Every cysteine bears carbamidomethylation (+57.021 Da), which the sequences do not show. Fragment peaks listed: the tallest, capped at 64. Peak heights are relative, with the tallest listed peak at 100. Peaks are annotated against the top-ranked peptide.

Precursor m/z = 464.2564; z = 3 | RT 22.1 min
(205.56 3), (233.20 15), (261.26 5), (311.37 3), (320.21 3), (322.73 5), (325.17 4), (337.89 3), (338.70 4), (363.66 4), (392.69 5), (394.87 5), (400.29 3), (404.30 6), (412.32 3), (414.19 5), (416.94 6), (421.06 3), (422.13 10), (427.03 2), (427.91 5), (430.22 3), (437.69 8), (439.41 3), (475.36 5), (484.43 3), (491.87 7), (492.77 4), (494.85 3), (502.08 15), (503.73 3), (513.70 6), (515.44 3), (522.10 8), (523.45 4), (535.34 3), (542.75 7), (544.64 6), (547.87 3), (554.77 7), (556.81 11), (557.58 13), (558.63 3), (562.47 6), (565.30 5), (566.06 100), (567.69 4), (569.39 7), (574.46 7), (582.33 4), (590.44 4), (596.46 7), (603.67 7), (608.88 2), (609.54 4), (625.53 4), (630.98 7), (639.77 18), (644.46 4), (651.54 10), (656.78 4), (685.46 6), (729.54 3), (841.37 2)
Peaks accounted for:
* 233.20 = a2
* 261.26 = b2
* 404.30 = y4
* 475.36 = y5
* 502.08 = y10²⁺
* 556.81 = y11-H2O²⁺
* 566.06 = y11²⁺
* 639.77 = y12²⁺
* 644.46 = b5
Sequence: LFQVRANSAGATR
Probability correct: 99%
Mods: none
Formula: C59H99N21O18
Share of listed intensity explained: 40%
Cleavages seen: 6 of 12
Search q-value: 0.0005
From protein: Gelsolin (GSN, P06396)
Residues: 565-577
Neutral mass: 1389.747 Da
Residues the ladder does not order: V4-R5, A6-S8, G10-R13

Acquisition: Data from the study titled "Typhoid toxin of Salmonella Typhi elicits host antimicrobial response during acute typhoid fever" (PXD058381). Sample organism: Homo sapiens. Sample conditions: material: blood plasma, immunodepleted of 14 abundant proteins. enzyme=trypsin. The instrument in this experiment was LTQ Orbitrap Elite; ions were fragmented by CID. Low-resolution MS/MS; allow 0.5 m/z on fragment masses.